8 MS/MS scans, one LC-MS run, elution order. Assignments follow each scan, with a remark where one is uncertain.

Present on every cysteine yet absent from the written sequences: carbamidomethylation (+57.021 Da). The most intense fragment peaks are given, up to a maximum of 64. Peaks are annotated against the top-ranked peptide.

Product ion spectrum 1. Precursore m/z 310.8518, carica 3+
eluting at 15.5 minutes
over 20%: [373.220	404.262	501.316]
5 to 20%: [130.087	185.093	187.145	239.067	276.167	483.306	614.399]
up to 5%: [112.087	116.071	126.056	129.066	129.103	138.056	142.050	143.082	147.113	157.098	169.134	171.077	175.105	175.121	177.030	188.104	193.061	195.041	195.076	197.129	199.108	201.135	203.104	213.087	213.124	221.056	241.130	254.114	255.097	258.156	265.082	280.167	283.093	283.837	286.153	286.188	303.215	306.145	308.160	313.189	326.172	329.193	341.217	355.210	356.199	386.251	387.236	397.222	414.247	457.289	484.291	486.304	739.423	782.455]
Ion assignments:
y4	501.316
y3	404.262
y4-18	483.306
y5	614.399
int(TT-18)	185.093
y1-17	130.087
y4-17	484.291
int(PTR)	355.210
y3-17	387.236
y1-18	129.103
y2	303.215
y3-18	386.251
y2-17	286.188
a2	188.104
immonium R-17	112.087
y1	147.113
int(TT)	203.104
int(TR)	258.156
int(PT)	199.108
Best hit: NTTIPTRK
Match probability: 99%
Molecular formula: C39H71N13O13 | Observed mass: 929.534 Da

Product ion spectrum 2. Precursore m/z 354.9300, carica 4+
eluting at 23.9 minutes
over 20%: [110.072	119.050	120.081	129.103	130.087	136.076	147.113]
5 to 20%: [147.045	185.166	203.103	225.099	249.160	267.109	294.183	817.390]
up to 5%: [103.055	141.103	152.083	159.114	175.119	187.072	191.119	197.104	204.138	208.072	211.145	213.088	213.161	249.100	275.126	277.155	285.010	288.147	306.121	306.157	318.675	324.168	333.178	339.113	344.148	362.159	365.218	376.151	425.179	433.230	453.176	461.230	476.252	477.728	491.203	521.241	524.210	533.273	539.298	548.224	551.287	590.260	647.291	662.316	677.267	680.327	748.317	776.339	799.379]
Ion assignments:
immonium Y	136.076
immonium F	120.081
immonium H	110.072
y1-18	129.103
y1	147.113
y1-17	130.087
a2	249.160
int(SH)	225.099
y2	294.183
y7	817.390
int(IV-28)	185.166
int(HE)	267.109
int(SHH-18)	344.148
int(HH)	275.126
y3	365.218
int(HEGE)	453.176
y6	680.327
y5	551.287
int(VSHH)	461.230
b2	277.155
int(SHH)	362.159
int(VSH)	324.168
int(SH-28)	197.104
int(VSH-18)	306.157
int(EG)	187.072
y7-18	799.379
int(IV)	213.161
y6-18	662.316
int(SHHE)	491.203
y4-18	476.252
y9^2	521.241
int(HE-18)	249.100
y5-18	533.273
y8^2	477.728
Best hit: YIVSHHEGEAFK
Match probability: 99%
Molecular formula: C65H93N17O19 | Observed mass: 1415.691 Da

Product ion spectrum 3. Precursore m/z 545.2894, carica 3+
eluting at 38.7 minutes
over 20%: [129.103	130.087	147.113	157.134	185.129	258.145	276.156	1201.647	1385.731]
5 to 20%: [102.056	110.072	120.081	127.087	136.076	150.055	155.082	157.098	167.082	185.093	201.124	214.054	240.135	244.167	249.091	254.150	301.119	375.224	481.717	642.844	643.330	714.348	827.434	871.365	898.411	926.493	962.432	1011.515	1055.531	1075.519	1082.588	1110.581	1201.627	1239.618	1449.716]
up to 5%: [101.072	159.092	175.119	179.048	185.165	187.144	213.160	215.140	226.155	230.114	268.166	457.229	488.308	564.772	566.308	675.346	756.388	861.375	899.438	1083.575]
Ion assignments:
a2	157.134
y1-18	129.103
y1-17	130.087
y1	147.113
y2-18	258.145
b2	185.129
y10	1201.647
y12-64	1385.731
y2	276.156
immonium E	102.056
y12	1449.716
b7-18	714.348
int(TM(ox))	249.091
y3	375.224
y4	488.308
int(LT-28)	187.144
b3-18	268.166
int(LV)	213.160
int(LT)	215.140
int(LV-28)	185.165
b10-18^2	564.772
Best hit: ALTM(ox)ALDREELVEK
Match probability: 90%
Molecular formula: C69H120N18O25S | Observed mass: 1632.846 Da

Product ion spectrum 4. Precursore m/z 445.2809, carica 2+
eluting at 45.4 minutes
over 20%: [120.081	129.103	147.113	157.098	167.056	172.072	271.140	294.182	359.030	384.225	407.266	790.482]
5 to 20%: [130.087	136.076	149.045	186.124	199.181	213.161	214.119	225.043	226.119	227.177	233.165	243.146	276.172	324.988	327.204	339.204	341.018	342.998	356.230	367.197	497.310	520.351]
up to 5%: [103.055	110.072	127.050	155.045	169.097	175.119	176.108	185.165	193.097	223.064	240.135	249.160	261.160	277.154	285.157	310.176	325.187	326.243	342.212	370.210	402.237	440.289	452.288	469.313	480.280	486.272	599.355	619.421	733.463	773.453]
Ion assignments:
b3	271.140
immonium F	120.081
y2	294.182
a2	129.103
int(GN)	172.072
y1	147.113
y3	407.266
int(GNVI)	384.225
y7	790.482
b2	157.098
y1-17	130.087
int(NV)	214.119
y4	520.351
int(NV-28)	186.124
int(NVI)	327.204
a3	243.146
int(LF-28)	233.165
int(VI)	213.161
int(IL)	227.177
int(IL-28)	199.181
y2-18	276.172
int(VI-28)	185.165
y5	619.421
a4	342.212
int(LF)	261.160
y7-17	773.453
y6	733.463
int(VIL)	326.243
int(NVIL)	440.289
y2-17	277.154
b4	370.210
Best hit: VGNVILFK
Match probability: 99%
Molecular formula: C43H72N10O10 | Observed mass: 888.547 Da

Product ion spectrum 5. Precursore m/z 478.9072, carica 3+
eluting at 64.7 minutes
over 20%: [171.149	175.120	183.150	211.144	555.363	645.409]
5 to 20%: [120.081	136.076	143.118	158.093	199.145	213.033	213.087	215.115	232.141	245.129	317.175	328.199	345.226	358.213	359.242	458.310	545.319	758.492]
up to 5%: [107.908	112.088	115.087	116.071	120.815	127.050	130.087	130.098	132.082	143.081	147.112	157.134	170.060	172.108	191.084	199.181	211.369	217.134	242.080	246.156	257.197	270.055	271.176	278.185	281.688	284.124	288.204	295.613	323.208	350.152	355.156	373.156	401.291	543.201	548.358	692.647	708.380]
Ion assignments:
y1	175.120
immonium Y	136.076
y4	545.319
y3	359.242
y1-17	158.093
y5	708.380
b2-18	127.050
y2	246.156
b6	543.201
immonium R-17	112.088
b3-18	242.080
Best hit: GSDPDAALYWLAR
Match probability: 99%
Molecular formula: C65H95N17O20 | Observed mass: 1433.700 Da

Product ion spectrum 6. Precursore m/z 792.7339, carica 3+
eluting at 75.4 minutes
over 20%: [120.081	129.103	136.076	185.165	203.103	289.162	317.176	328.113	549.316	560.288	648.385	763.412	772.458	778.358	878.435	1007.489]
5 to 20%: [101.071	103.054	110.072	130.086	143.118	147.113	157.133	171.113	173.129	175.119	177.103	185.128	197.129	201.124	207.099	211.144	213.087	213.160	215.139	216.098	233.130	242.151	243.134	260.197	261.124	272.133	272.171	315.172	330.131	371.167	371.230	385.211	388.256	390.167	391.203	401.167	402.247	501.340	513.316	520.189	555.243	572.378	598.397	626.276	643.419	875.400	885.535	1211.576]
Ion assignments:
y1-18	129.103
y7	772.458
y8	885.535
y6	643.419
y3	388.256
y3-17	371.230
y1	147.113
y4	501.340
y5	572.378
immonium Q	101.071
y2	260.197
b5-18	520.189
y1-17	130.086
Best hit: ASMM(ox)TITNPDDLNAIEAALQLK
Match probability: 50%
Close rivals: ASM(ox)MTITNPDDLNAIEAALQLK 40%
Observed mass: 2375.180 Da
Probably mixed in: SNWKFDPYEGFEDDVFIGGR [z=3] - y1 175.119, y3 289.162, y4 402.247, y5 549.316, y6 648.385, y7 763.412, b6 778.358, b7 875.400, y8 878.435, y11 1211.576

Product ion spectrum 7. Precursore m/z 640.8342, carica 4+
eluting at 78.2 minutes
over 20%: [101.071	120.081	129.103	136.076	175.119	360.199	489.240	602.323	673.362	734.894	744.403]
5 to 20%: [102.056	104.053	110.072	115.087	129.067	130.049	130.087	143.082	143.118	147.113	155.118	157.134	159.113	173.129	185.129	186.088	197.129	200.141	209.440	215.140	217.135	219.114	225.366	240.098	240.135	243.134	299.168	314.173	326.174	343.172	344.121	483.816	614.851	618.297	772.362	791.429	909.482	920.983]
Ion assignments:
immonium F	120.081
y4	489.240
y5	602.323
immonium Q	101.071
y3	360.199
y1	175.119
y6	673.362
y7	744.403
immonium E	102.056
b2	219.114
y3-17	343.172
b8-17	772.362
int(ALE)	314.173
Best hit: FAQGLSGQLEQDKETLAAALENAR
Match probability: 90%
Molecular formula: C109H178N32O39 | Observed mass: 2559.308 Da

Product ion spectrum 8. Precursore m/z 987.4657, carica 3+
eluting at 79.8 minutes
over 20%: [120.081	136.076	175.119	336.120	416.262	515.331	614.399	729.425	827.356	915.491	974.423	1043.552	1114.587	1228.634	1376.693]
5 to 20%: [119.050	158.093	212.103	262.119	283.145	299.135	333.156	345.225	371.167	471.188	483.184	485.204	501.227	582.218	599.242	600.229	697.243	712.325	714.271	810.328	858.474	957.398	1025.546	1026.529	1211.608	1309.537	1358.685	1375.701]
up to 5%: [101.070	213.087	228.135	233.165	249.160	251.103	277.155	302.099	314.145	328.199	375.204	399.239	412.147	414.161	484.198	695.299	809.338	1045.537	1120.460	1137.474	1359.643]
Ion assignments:
immonium Y	136.076
y9	915.491
immonium F	120.081
y12	1228.634
b8	827.356
y6	614.399
y11	1114.587
y10	1043.552
b9	974.423
int(YGD)	336.120
y4	416.262
y1	175.119
y7	729.425
y13 isotope	1376.693
y5	515.331
y3	345.225
y13	1375.701
b7	714.271
y10-17	1026.529
b8-17	810.328
b12	1309.537
int(FN)	262.119
b6	600.229
b7-17	697.243
int(PN)	212.103
y1-17	158.093
y8	858.474
y10-18	1025.546
b9-17	957.398
y12-17	1211.608
b6-18	582.218
y13-17	1358.685
int(NAQG)	371.167
b5	471.188
int(PNSGEN)	599.242
a3	299.135
int(FNA)	333.156
b4	414.161
y4-17	399.239
immonium Q	101.070
int(YL)	277.155
b8-18	809.338
int(GED)	302.099
int(YL-28)	249.160
b10-17	1120.460
y3-17	328.199
int(NAQ)	314.145
b2	213.087
int(NI)	228.135
int(NIF)	375.204
Best hit: DPNSGENIFYGDYLFNAQGEDVVAGIR
Match probability: 99%
Molecular formula: C131H190N34O45 | Observed mass: 2959.375 Da

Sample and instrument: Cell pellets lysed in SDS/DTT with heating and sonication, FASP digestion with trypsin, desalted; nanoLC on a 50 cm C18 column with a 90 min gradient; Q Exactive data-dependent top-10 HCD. For digestion, trypsin was used. Spectrometer: Q Exactive.